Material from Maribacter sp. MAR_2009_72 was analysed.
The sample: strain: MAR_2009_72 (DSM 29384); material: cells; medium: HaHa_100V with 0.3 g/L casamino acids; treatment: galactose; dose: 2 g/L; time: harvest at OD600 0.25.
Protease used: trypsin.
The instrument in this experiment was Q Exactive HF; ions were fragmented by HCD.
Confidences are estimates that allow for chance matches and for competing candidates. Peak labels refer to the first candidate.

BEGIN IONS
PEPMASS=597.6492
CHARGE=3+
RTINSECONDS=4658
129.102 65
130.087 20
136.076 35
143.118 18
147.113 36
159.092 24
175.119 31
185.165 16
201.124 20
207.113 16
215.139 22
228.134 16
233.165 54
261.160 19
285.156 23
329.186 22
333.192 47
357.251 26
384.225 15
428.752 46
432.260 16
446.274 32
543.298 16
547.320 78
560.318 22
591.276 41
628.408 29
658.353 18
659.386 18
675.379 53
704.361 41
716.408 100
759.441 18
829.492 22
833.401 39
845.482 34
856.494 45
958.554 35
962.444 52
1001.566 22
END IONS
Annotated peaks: 147.11 [y1], 333.19 [y2], 432.26 [y3], 560.32 [y4], 659.39 [y5], 716.41 [y6], 829.49 [y7], 329.19 [b3], 591.28 [b5], 704.36 [b6], 833.40 [b7], 962.44 [b8], 129.10 [y1-H2O], 130.09 [y1-NH3], 543.30 [y4-NH3], 228.13 [int VQ], 285.16 [int GVQ], 384.23 [int GVQV], 159.09 [immonium W]
Call: KAEDFLEELGVQVWK
Conf.: firm
Modified residues: none | Formula: C83H127N19O25 | Precursor error: +0.4 ppm | Explained intensity: 49% | Backbone bonds with an ion: 11 of 14 | Protein: NADH:ubiquinone reductase (non-electrogenic) (V1I91_14950, A0ABU7IX57) | Location: 221-235 | Order not shown by the fragments: K1-E3, D4-F5
Apparently also in the isolation window: FLDDKLVLGLQTSIAR (3+), giving 175.12 [y1], 261.16 [b2], 446.27 [y4], 547.32 [y5], 675.38 [y6], 845.48 [y8], 1001.57 [b9]